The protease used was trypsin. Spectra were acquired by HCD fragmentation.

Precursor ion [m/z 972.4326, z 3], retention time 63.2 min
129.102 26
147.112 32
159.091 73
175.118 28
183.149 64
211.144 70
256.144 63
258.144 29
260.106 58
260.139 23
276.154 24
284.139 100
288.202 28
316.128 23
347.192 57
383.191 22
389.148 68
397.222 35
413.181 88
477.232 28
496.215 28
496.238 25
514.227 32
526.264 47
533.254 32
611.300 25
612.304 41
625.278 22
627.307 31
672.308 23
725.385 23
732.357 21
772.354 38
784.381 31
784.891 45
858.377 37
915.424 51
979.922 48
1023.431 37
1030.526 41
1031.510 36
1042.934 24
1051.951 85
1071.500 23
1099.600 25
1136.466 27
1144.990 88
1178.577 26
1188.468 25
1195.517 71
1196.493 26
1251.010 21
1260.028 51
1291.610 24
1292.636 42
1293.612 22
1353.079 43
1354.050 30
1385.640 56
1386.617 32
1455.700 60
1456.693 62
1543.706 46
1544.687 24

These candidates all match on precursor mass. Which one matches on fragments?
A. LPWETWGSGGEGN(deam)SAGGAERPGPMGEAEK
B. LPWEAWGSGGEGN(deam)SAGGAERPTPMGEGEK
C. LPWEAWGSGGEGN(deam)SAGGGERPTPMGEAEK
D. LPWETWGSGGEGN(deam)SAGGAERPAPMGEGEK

A; LPWETWGSGGEGN(deam)SAGGAERPGPMGEAEK. b and y ions matched to peaks: 22 for A, 8 for B, 10 for C and 20 for D.

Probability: 99%
Annotation: {"y1-18": 129.10, "y1": 147.11, "immonium W": 159.09, "a2": 183.15, "b2": 211.14, "int. PW-28": 256.14, "y2-18": 258.14, "y2": 276.15, "int. PW": 284.14, "int. WE": 316.13, "y3": 347.19, "int. MGEA": 389.15, "b3": 397.22, "int. PWE": 413.18, "int. PWET": 514.23, "b4": 526.26, "y5": 533.25, "b5": 627.31, "y16^2": 772.35, "y18^2": 858.38, "y9": 915.42, "y21^2": 979.92, "y22^2": 1023.43, "y23-18^2": 1042.93, "y23^2": 1051.95, "b10": 1071.50, "y24-17^2": 1136.47, "y24^2": 1144.99, "y25^2": 1195.52, "y26-18^2": 1251.01, "y26^2": 1260.03, "y27^2": 1353.08, "y14": 1385.64, "y15": 1456.69, "y16": 1543.71}